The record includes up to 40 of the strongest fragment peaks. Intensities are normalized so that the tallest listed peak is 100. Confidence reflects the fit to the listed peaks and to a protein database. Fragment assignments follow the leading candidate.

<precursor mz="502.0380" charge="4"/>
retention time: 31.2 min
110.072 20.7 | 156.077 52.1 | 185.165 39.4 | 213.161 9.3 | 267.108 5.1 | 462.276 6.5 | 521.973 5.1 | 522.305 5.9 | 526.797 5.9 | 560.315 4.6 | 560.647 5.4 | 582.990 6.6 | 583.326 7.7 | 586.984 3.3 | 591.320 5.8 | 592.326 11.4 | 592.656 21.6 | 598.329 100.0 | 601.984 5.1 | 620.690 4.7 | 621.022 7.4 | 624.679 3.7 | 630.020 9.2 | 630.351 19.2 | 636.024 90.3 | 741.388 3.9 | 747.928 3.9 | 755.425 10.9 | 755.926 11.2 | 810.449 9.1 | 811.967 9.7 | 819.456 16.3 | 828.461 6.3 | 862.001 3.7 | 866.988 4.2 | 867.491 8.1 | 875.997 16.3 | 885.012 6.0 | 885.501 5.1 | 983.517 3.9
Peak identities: {"y(1) +H": 156.077, "y(7) 2+": 462.276, "y(8) 2+ +E": 526.797, "y(9) 2+ +E": 591.320, "y(12) 3+ +RLL": 521.973, "y(13) 3+ +D": 560.315, "y(15) 3+ +LN": 636.024, "b(2) +VL": 213.161, "b(5) +NDR": 598.329, "y(2)-NH3": 267.108, "a(2)": 185.165, "imm(H)": 110.072, "y(12) 3+ iso1": 522.305, "y(13) 3+ iso1": 560.647}
Suggested sequence: VLNDRLLEELERLKQH [near certain]
Modifications: none; Elemental formula: C87H149N27O27; Precursor mass error: +5.6 ppm; Matched intensity: 62%; Bonds covered: 9 of 15; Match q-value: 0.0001; Precursor neutral mass: 2004.123 Da

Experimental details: Species of origin: Desulfofundulus sp. TPOSR. Sample details: strain: TPOSR (DSM 110707); genome: GCF_011393055.1; material: cells; treatment: lactate (20 mM) as electron donor; time: mid-exponential phase. Digest: trypsin. Peptides were fragmented with HCD and the spectra were recorded on Orbitrap Exploris 480.